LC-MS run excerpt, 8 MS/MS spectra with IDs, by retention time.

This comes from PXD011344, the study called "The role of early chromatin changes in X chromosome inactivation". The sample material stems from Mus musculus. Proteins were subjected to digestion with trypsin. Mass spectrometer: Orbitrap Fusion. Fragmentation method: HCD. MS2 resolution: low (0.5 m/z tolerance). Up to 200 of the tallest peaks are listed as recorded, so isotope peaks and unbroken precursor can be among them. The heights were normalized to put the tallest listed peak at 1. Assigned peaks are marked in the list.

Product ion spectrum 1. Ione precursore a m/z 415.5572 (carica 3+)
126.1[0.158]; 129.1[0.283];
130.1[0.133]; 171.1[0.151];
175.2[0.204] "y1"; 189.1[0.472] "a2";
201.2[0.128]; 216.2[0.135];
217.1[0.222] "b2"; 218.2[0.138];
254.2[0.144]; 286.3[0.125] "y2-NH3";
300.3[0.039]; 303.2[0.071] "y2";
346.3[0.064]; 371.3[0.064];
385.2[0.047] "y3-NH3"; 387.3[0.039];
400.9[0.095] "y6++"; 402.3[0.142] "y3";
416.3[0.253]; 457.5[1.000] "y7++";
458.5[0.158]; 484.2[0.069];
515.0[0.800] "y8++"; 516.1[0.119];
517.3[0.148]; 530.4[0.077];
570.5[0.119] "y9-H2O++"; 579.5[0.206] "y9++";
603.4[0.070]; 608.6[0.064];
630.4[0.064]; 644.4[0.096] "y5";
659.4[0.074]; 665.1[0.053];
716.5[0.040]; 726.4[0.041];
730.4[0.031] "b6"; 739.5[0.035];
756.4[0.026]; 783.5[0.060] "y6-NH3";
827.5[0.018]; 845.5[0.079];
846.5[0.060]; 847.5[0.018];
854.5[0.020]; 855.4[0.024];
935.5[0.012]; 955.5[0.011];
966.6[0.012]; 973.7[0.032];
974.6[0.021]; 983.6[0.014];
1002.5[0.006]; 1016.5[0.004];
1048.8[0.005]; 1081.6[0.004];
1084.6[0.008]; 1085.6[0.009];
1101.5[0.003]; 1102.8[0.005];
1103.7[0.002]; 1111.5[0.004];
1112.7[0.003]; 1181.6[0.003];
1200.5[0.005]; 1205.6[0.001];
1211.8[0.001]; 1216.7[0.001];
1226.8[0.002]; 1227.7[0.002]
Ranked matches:
  SEDIREIVQR: 99%
Calculated mass: 1243.6521 Da | Bond coverage: 9 of 9 | Protein's organism: Mus musculus | Precursor neutral mass: 1243.650 Da

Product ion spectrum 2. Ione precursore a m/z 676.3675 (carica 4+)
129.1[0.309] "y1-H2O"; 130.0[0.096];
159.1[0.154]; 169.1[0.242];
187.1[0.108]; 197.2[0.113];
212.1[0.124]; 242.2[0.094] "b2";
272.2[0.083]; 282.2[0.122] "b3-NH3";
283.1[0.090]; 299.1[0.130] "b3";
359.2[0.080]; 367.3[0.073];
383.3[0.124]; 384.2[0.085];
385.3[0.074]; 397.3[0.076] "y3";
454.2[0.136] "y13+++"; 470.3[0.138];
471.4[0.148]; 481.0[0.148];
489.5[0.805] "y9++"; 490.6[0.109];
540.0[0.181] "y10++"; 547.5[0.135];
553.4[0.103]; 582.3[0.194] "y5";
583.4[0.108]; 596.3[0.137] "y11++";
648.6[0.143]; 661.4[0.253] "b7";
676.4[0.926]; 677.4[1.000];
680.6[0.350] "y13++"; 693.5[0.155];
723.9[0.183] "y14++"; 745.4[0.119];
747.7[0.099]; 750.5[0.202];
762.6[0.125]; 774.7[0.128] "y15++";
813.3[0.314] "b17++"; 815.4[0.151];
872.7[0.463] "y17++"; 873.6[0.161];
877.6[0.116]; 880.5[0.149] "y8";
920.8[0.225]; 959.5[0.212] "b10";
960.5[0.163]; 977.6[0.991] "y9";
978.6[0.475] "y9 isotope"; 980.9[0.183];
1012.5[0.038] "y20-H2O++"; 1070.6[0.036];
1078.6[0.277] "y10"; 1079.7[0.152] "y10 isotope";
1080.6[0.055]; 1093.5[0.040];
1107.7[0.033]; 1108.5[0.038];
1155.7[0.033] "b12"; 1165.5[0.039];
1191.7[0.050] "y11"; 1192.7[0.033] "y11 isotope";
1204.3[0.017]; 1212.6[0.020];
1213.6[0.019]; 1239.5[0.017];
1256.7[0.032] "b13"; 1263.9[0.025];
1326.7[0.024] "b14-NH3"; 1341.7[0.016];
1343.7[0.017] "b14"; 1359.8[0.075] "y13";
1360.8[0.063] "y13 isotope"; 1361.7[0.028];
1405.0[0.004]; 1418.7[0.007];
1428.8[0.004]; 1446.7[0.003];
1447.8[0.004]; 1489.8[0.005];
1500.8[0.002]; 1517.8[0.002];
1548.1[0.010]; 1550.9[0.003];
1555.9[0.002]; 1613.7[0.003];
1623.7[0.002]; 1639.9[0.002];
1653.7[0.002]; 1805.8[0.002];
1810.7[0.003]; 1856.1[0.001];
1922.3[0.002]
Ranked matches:
  IKGSSSTPNSPVTSPALTPGQINAHLK: 99%
Calculated mass: 2701.4399 Da | Bond coverage: 13 of 26 | Protein's organism: Mus musculus | Precursor neutral mass: 2701.441 Da

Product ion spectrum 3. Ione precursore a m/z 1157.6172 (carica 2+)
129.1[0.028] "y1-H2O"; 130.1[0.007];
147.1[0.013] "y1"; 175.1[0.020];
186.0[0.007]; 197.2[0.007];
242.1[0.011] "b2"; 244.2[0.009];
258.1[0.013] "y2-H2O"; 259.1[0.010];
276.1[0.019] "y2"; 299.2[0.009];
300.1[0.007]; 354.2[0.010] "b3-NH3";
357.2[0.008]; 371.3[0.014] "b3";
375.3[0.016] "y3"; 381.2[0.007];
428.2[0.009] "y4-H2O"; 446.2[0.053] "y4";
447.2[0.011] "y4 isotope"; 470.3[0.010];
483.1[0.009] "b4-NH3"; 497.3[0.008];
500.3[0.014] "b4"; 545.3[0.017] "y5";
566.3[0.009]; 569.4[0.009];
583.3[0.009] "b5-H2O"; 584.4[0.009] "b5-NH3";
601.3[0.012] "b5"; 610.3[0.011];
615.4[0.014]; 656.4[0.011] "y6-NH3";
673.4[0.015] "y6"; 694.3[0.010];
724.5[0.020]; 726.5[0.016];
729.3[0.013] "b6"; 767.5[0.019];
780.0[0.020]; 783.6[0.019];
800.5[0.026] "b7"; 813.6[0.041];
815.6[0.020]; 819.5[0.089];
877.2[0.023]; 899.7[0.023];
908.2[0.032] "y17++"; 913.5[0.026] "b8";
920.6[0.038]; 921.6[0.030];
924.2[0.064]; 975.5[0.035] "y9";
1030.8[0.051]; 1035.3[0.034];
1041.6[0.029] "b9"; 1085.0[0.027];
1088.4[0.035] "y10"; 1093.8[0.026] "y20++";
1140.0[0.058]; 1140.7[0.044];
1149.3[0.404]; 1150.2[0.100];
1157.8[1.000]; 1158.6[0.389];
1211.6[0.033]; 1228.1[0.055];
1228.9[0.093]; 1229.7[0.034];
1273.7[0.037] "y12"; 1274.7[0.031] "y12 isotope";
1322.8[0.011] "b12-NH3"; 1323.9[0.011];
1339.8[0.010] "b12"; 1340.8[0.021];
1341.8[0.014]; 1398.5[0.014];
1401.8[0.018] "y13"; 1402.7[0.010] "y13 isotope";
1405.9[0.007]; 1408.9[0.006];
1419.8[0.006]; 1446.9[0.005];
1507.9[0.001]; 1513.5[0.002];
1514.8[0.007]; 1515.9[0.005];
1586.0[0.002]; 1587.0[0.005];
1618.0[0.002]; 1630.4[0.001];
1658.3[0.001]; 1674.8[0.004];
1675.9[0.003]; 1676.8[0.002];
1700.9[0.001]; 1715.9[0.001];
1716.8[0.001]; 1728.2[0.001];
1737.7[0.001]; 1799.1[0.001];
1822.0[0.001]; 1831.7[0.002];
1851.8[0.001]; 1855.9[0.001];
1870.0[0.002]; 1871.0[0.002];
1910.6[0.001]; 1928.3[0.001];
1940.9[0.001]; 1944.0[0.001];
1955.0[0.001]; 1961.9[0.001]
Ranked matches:
  QLEETKALQGQISSQQVAVEK: 99%
Calculated mass: 2313.2176 Da | Bond coverage: 17 of 20 | Protein's organism: Mus musculus | Precursor neutral mass: 2313.220 Da

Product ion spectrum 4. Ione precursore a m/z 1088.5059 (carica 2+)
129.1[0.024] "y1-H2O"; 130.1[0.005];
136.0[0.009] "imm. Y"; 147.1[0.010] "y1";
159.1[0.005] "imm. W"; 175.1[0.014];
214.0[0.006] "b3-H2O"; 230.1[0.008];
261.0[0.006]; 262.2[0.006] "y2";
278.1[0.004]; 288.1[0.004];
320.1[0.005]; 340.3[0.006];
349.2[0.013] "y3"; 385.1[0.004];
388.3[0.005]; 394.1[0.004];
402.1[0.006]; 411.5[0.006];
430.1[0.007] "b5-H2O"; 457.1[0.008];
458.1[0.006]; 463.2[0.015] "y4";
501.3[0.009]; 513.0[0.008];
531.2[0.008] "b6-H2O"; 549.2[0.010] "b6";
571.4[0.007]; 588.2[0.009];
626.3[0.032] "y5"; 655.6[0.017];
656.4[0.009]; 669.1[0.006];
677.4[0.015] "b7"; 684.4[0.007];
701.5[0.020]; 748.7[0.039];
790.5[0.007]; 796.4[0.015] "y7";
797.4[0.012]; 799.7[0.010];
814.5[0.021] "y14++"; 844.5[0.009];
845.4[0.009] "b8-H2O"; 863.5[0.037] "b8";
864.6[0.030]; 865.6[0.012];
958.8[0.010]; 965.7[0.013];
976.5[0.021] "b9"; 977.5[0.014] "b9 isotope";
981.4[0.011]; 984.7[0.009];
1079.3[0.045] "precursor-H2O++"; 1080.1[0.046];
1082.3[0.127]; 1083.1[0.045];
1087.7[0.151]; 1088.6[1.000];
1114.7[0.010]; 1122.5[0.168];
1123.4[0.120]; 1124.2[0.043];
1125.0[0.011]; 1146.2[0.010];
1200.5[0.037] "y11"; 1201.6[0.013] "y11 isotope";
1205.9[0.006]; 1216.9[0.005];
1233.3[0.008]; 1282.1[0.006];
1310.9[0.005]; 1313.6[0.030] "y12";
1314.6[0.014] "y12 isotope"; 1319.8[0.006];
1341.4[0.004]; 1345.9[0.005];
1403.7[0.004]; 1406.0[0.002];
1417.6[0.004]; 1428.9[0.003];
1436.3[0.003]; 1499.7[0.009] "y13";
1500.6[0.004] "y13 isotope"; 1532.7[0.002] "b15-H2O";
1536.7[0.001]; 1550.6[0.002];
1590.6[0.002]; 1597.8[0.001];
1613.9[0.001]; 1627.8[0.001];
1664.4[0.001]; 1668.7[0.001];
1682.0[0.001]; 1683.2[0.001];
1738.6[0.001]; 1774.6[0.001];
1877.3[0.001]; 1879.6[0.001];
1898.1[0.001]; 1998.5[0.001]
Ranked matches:
  SGSSETKWIDTTSGIYNSDK: 99%
Calculated mass: 2174.9968 Da | Bond coverage: 10 of 19 | Protein's organism: Mus musculus | Precursor neutral mass: 2174.997 Da

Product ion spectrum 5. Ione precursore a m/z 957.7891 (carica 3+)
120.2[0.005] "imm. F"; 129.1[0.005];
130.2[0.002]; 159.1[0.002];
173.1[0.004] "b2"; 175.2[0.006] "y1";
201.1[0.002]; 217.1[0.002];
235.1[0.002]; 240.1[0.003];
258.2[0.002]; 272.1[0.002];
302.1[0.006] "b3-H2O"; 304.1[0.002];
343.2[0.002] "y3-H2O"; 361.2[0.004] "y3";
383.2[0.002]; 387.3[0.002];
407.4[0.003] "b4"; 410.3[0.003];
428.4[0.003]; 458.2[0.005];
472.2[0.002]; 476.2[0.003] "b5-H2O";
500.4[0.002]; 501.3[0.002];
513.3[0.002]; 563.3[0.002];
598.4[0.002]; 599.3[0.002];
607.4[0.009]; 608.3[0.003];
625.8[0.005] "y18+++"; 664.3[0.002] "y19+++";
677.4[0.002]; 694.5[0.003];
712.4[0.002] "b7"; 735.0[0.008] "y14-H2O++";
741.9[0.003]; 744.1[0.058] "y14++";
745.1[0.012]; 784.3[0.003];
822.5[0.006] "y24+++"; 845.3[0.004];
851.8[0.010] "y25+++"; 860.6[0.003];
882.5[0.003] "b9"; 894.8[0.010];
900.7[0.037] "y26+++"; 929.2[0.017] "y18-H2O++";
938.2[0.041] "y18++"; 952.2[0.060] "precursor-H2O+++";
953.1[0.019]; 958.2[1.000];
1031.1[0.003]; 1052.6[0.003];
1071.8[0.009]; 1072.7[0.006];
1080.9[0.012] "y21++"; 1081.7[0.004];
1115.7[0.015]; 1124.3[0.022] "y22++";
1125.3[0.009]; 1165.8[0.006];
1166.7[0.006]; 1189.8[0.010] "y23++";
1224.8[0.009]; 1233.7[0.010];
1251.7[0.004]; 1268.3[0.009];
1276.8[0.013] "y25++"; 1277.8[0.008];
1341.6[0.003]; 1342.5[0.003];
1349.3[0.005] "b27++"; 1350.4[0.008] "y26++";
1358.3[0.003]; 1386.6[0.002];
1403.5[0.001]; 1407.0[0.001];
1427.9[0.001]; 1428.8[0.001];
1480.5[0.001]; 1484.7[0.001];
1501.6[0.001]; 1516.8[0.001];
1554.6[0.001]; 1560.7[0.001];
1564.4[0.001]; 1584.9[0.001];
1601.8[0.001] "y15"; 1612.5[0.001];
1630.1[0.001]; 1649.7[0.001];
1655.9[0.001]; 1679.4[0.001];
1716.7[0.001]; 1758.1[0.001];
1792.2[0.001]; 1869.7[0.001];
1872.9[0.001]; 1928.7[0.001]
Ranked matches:
  ATFSSMSGLDSVSDSGEGRGSPLREVSR: 99%
Calculated mass: 2870.3465 Da | Bond coverage: 12 of 27 | Protein's organism: Mus musculus | Precursor neutral mass: 2870.345 Da

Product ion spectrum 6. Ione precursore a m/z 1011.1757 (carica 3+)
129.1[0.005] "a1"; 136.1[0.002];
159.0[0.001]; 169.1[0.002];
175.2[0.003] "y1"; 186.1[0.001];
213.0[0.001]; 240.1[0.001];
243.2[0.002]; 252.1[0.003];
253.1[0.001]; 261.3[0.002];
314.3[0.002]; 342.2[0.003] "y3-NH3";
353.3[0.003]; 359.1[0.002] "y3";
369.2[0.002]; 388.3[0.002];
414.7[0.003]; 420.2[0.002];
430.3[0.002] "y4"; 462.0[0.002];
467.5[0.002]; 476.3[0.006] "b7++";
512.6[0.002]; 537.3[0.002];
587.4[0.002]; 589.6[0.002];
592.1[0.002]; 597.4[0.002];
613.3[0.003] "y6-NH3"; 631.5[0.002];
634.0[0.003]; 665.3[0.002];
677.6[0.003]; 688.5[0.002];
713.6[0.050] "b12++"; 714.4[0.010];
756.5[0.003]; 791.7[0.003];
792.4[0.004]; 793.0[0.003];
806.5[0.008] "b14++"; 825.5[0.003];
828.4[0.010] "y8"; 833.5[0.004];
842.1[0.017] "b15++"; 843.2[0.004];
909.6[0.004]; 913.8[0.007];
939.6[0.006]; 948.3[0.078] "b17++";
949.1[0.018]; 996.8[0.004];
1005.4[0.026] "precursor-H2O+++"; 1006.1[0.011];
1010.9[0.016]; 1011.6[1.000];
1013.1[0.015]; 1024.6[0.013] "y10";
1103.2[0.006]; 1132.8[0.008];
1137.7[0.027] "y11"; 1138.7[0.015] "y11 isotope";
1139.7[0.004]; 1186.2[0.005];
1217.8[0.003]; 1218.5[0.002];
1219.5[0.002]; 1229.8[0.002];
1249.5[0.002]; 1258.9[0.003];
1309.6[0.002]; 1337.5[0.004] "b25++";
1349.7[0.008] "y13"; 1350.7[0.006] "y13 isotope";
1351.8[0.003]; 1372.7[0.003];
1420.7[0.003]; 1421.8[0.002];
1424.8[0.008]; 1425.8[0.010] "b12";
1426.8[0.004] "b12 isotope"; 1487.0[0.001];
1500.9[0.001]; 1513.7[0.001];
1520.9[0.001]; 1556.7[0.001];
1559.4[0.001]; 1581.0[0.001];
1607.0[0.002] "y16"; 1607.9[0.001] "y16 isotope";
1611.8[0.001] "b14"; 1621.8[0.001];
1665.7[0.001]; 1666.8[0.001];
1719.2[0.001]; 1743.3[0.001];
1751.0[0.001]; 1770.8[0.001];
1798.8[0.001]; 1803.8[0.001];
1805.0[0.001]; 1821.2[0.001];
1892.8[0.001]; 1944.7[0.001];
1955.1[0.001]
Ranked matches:
  RRSQFFEQGSSDSVAPDLPVPTLSAPSR: 90%
Calculated mass: 3030.5159 Da | Bond coverage: 10 of 27 | Protein's organism: Mus musculus | Precursor neutral mass: 3030.505 Da

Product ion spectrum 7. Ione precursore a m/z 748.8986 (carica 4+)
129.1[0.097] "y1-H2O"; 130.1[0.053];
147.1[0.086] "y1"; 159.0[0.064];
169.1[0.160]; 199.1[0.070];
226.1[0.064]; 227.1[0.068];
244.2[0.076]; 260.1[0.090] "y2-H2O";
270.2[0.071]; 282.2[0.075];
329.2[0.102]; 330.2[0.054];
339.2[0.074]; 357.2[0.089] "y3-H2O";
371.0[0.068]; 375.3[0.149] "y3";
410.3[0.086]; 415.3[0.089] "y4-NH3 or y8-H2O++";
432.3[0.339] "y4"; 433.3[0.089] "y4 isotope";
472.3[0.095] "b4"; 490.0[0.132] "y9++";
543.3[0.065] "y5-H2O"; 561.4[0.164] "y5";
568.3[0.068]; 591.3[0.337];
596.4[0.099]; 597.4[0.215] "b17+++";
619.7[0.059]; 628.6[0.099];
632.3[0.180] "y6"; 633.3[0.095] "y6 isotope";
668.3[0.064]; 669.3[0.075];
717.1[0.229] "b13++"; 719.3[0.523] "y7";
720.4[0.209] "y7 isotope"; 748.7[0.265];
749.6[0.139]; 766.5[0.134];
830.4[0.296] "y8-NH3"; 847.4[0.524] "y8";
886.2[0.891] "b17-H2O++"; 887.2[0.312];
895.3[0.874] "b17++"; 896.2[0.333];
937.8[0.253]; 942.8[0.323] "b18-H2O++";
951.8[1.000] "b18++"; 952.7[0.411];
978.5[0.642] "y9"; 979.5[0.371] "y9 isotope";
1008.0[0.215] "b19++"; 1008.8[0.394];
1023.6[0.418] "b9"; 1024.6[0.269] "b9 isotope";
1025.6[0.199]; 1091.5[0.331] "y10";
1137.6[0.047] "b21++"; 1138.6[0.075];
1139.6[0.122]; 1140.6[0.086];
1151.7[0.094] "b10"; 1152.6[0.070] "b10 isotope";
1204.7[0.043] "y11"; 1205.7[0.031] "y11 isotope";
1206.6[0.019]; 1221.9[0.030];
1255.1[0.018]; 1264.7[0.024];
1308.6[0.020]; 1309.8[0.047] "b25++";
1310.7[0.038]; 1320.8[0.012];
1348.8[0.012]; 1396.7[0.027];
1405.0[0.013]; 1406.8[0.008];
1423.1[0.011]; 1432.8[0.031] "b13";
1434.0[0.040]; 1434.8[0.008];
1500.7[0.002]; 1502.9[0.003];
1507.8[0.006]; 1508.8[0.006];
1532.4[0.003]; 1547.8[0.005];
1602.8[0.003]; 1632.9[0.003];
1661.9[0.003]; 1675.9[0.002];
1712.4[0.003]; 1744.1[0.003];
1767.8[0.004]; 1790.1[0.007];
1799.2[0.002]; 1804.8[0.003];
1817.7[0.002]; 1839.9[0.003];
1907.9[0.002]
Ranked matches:
  MPSRPELLVKPALPDGSLLMQSAEGPMK: 99%
Calculated mass: 2991.5596 Da | Bond coverage: 14 of 27 | Precursor neutral mass: 2991.565 Da

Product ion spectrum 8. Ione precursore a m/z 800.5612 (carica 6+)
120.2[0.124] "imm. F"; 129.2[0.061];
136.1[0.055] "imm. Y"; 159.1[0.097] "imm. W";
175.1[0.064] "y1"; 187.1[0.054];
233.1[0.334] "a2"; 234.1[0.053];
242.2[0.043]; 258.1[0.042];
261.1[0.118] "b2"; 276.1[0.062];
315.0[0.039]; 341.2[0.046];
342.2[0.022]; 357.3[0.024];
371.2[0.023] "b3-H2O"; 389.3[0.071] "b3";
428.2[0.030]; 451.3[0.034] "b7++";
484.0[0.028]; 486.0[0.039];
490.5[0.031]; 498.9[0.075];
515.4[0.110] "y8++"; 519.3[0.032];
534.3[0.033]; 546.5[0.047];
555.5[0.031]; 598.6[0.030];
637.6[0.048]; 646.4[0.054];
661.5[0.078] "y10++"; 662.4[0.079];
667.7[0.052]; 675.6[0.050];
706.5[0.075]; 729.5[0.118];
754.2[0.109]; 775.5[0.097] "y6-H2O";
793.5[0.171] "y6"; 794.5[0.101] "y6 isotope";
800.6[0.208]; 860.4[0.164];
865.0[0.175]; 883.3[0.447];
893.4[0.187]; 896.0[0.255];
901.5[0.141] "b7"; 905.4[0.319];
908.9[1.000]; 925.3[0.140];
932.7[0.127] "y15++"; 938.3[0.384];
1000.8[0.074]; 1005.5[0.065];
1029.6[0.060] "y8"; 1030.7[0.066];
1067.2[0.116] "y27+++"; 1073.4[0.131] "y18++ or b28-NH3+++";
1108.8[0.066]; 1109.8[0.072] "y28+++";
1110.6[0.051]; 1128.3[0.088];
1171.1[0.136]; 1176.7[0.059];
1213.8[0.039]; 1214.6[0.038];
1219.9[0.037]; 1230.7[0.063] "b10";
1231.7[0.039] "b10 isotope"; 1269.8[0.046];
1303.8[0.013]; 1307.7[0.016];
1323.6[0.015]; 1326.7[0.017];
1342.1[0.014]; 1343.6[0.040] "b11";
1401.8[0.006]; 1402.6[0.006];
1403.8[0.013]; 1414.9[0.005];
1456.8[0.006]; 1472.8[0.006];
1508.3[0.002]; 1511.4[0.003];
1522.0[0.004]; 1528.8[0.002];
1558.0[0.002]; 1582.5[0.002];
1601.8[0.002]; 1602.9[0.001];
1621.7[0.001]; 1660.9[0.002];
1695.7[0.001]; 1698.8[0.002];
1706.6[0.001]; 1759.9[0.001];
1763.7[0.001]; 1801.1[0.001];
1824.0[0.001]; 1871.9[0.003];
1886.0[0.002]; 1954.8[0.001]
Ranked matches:
  LFQLNREVDDLEQWIAEREVVAGSHELGQDYEHVTM[+15.9949]LQER: 90%
Calculated mass: 4797.3093 Da | Bond coverage: 12 of 39 | Protein's organism: Mus musculus | Precursor neutral mass: 4797.324 Da